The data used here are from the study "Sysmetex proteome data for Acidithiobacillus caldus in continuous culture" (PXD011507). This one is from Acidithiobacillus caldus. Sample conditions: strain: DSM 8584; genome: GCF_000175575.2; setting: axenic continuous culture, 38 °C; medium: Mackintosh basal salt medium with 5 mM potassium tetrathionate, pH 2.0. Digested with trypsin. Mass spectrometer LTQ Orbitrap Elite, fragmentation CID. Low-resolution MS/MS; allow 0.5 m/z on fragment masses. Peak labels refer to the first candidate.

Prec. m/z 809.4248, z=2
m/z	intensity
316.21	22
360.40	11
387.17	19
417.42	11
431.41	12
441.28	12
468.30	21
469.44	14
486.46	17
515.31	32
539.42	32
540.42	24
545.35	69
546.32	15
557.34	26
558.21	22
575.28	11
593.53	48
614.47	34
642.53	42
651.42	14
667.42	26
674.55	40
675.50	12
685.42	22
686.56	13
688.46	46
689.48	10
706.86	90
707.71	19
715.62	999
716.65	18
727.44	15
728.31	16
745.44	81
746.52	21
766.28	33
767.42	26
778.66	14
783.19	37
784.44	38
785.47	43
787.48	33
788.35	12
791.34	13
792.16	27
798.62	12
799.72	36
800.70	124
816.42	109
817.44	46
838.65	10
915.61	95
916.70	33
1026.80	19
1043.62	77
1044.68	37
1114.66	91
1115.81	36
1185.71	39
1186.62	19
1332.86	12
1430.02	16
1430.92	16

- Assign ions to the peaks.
  545.35: y5; 674.55: y6; 745.44: y7; 816.42: y8; 915.61: y9; 1043.62: y10; 1114.66: y11; 1185.71: y12; 593.53: y12++; 715.62: y14++; 557.34: b6-H2O; 685.42: b7-H2O; 784.44: b8-H2O; 785.47: b8-NH3; 706.86: y14-H2O++ or y14-NH3++; 800.70: p-H2O++; 546.32: y5 iso1; 686.56: b7-H2O iso1; 746.52: y7 iso1; 817.44: y8 iso1; 916.70: y9 iso1; 1044.68: y10 iso1; 1115.81: y11 iso1; 1186.62: y12 iso1

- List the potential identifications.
  1. STPFAAQVAAENAGRK (prob. 0.99)

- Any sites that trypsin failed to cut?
  The missed-cleavage count is 1, with no cut after R15.

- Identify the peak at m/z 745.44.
  m/z 745.44 represents y7, namely the last 7 residues (AENAGRK), charge 1+.